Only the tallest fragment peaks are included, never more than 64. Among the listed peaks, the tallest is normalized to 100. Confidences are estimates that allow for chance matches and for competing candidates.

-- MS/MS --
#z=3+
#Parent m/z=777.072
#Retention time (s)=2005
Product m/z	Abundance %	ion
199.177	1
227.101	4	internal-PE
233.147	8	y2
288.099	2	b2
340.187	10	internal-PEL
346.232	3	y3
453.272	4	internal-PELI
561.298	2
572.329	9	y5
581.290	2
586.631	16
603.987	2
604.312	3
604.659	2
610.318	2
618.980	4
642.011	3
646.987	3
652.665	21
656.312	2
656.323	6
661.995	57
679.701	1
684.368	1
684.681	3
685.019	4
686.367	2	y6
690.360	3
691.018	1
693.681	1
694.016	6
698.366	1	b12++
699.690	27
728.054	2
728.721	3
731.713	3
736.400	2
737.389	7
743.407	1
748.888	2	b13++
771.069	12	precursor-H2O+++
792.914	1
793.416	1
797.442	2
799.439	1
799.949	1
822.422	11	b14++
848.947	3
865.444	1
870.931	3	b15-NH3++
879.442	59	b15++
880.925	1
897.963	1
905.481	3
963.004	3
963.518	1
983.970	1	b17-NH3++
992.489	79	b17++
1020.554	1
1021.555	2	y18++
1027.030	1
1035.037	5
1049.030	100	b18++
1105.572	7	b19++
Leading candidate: (ac)-MNPDLRKERAAATFNPELIT (confidence 90%)
Calculated monoisotopic mass: 2328.1896 Da | Share of listed intensity explained: 59% | Cleavages seen: 8 of 19 | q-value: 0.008

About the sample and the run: Sample from Mus musculus. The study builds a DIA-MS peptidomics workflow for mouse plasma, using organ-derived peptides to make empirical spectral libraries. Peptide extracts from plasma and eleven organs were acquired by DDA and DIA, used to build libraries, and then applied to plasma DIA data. The sample: material: kidney; extract: endogenous peptide extract. Which protease was used? None; the peptides were measured undigested. The instrument used was timsTOF HT.